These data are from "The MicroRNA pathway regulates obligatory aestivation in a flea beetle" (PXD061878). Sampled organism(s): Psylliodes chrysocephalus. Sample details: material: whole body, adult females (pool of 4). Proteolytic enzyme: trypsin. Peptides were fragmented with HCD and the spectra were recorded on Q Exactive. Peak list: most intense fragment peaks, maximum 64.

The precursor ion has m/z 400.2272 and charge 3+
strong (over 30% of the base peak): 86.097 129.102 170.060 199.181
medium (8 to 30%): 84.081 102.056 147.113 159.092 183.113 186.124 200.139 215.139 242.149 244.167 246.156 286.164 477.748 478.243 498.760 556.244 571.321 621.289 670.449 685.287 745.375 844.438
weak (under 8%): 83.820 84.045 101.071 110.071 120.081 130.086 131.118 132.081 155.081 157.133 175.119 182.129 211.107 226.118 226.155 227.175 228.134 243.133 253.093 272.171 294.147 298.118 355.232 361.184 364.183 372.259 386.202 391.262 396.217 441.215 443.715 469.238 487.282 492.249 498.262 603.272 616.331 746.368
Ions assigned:
y1+ +K: 147.11
y2+ +P: 244.17
y3+ +K: 372.26
y4+ +D: 487.28
y5+ +E: 616.33
y6+ +E: 745.38
y7+ +V: 844.44
b2+ +LI: 227.18
b3+ +Q: 355.23
y1-H2O+: 129.10
y1-NH3+: 130.09
y2-H2O+: 226.16
y6-H2O++: 364.18
y8-H2O++: 477.75
y8-NH3++: 478.24
a2+: 199.18
E-H2O immonium: 84.05
K-NH3 immonium: 84.08
L/I immonium: 86.10
Q immonium: 101.07
E immonium: 102.06
Ranked matches:
* LIQVEEDKPK 0.99
Modifications: none; Formula: C53H91N13O18; Taxon: Psylliodes chrysocephalus